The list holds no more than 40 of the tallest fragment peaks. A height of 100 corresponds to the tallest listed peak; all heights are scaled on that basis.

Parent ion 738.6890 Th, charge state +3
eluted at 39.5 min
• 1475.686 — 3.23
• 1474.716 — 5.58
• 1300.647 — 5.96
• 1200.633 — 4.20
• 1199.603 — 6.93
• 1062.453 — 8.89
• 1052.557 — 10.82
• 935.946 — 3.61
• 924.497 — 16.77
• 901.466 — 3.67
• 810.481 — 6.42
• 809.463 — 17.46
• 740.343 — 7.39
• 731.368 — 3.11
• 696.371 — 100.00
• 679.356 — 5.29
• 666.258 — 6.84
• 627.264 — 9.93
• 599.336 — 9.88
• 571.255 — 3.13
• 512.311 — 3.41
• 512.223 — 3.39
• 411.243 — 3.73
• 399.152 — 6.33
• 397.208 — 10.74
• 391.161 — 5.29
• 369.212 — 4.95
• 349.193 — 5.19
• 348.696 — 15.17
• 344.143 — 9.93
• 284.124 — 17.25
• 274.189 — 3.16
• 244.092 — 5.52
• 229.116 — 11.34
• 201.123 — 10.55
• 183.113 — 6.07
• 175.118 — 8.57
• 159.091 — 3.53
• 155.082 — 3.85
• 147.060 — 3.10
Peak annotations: PG internal = 155.082; y1 = 175.118; a2 = 201.123; b2 = 229.116; QD internal = 244.092; y2 = 274.189; PGE internal = 284.124; b3 = 344.143; y6²⁺ = 348.696; FQD internal = 391.161; PGEI internal = 397.208; DPGE internal = 399.152; y3 = 411.243; PGEIC[Propionamide] internal = 571.255; y5 = 599.336; b6 = 627.264; y6-NH3 = 679.356; y6 = 696.371; b7 = 740.343; y7 = 809.463; y8 = 924.497; y16²⁺ = 935.946; y9 = 1052.557; y10 = 1199.603; y11 = 1300.647; y12 = 1474.716
Potential peptides: {"LDDPGEIC[Propionamide]TFQDIPSTHVR": "good, 90%"}
Modified residues: propionamide on C8; Chemical formula: C95H148N26O33S; Calculated mass: 2213.0423 Da; Matched intensity: 83%; Backbone bonds with an ion: 14 of 18; Protein match: Mucin-6 (MUC6, Q6W4X9)

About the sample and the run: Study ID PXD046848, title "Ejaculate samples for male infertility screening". The sample was sourced from Homo sapiens. The study compares the proteome of whole ejaculate with the proteomes of seminal plasma and spermatozoa separated from the same ejaculate. The aim is to judge whether ejaculate can serve as a simple specimen for protein markers of male fertility. Semen came from three healthy normozoospermic fertile donors; each fraction was measured by label-free shotgun proteomics with technical replicate injections. Recorded for this sample: material: whole ejaculate; clinical group: healthy normozoospermic fertile. Protease: trypsin. Instrument of acquisition: Q Exactive HF.